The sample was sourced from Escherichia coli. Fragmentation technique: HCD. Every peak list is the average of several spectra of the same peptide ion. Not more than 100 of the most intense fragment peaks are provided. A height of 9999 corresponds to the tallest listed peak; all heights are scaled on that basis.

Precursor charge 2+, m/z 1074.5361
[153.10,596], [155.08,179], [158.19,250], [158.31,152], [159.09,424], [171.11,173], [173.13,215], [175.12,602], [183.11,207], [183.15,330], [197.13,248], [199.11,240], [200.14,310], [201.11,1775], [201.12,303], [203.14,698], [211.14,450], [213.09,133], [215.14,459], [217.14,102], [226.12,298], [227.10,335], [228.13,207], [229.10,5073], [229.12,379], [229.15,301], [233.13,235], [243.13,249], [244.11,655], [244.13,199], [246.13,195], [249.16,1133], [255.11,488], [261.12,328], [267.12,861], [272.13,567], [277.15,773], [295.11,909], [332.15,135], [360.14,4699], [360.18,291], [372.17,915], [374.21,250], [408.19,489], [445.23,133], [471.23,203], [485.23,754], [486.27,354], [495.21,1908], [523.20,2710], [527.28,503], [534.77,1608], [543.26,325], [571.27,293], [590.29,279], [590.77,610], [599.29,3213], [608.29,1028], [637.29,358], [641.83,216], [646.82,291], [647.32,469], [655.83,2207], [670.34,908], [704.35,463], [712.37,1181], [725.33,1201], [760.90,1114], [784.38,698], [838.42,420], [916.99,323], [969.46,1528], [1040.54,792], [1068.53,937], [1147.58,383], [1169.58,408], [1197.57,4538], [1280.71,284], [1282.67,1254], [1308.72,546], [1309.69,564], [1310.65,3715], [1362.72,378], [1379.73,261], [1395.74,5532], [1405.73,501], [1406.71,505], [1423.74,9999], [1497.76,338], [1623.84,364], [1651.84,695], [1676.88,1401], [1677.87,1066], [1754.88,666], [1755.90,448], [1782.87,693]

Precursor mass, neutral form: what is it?
It is 2147.058 Da, since (m/z − 1.00728) × 2 gives that value.

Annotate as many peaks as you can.
y(2) +LA = 203.14, y(6) = 725.33, y(7) +L = 838.42, b(2) +DR = 272.13, b(5) +PMA = 571.27, b(6) +V = 670.34, b(7) +N = 784.38, b(9) +GQ = 969.46, b(9)++ = 485.23, b(10) +V = 1068.53, b(10)++ = 534.77, b(11) +E = 1197.57, b(11)++ = 599.29, b(12) +I = 1310.65, b(12)++ = 655.83, b(13) +L = 1423.74, b(13)++ = 712.37, b(14)++ +P = 760.90, b(15) +M = 1651.84, b(16) +M = 1782.87, b(2)-NH3 = 255.11, b(11)-NH3++ = 590.77, b(12)-H2O++ = 646.82, b(12)-NH3++ = 647.32, b(13)-H2O = 1405.73, b(13)-NH3 = 1406.71, a(5) = 543.26, a(10) = 1040.54, a(11) = 1169.58, a(12) = 1282.67, a(13) = 1395.74, a(15) = 1623.84, a(16) = 1754.88, AV internal = 171.11, LP-CO internal = 183.15, QV-CO internal = 200.14, PM-CO internal = 201.11, VE-CO internal = 201.12, LP internal = 211.14, EI-CO internal = 215.14, QV internal = 228.13, PM internal = 229.10, VE internal = 229.12, EI internal = 243.13, YL-CO internal = 249.16, MY-CO internal = 267.12, YL internal = 277.15, MY internal = 295.11, PMM internal = 360.14, MYL internal = 408.19, PMMY internal = 523.20, a(16) M+1 = 1755.90

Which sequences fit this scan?
DRPMAVNGQVEILPMMYLA, 0.99